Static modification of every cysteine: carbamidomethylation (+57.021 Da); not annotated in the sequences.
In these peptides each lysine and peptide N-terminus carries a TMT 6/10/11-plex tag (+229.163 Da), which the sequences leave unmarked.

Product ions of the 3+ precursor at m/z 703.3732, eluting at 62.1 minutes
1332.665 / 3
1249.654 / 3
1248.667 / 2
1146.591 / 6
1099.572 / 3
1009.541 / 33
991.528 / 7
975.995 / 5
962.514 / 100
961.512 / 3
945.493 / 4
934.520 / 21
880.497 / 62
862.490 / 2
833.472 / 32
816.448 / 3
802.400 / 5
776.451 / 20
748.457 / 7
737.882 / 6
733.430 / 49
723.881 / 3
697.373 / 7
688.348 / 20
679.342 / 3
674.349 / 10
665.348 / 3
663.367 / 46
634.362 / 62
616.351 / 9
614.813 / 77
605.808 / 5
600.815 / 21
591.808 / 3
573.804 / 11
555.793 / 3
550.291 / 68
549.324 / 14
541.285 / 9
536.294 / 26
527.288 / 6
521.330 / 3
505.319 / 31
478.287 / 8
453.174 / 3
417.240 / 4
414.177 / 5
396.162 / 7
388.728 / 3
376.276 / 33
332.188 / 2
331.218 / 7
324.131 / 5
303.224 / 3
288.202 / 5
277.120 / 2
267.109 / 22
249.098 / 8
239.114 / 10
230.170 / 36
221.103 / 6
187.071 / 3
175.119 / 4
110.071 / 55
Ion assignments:
110.071	Imm-H
187.071	internal GE
230.170	tag ion
239.114	internal EH-CO
249.098	internal EH-H2O
267.109	internal EH
277.120	internal EF
303.224	a1
324.131	internal GEH
331.218	b1
376.276	y1
414.177	internal HEF
453.174	internal GEHE
478.287	b2
505.319	y2
521.330	a3
541.285	b8-H2O 2+
549.324	b3
550.291	b8 2+
573.804	y7 2+
605.808	b9-H2O 2+
614.813	b9 2+
616.351	y3-H2O
634.362	y3
663.367	b4
679.342	b10-H2O 2+
688.348	b10 2+
697.373	p-H2O 3+
733.430	y4
737.882	b11 2+
748.457	a5
776.451	b5
802.400	b12 2+
816.448	b6-NH3
833.472	b6
862.490	y5-H2O
880.497	y5
934.520	a7
945.493	b7-NH3
962.514	b7
991.528	y6-H2O
1009.541	y6
1099.572	b8
1146.591	y7
1332.665	y9
Putative IDs:
1. TFANLGEHEFVEEK	confident, 99%
PTMs: only the fixed ones | Theoretical neutral mass: 2107.0992 Da | Precursor mass error: -0.7 ppm | Share of listed intensity explained: 89% | Precursor neutral mass: 2107.098 Da

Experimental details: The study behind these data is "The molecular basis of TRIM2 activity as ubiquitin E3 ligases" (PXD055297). Organisms in this study: Homo sapiens and Mus musculus. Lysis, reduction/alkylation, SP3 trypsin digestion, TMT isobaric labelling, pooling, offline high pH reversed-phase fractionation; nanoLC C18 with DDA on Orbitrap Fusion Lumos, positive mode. The sample: method: TMT isobaric labelling, high pH reversed-phase fractionation, nanoLC-MS/MS DDA; fraction: fraction 10. Digestion enzyme: trypsin. Spectra were acquired by HCD fragmentation.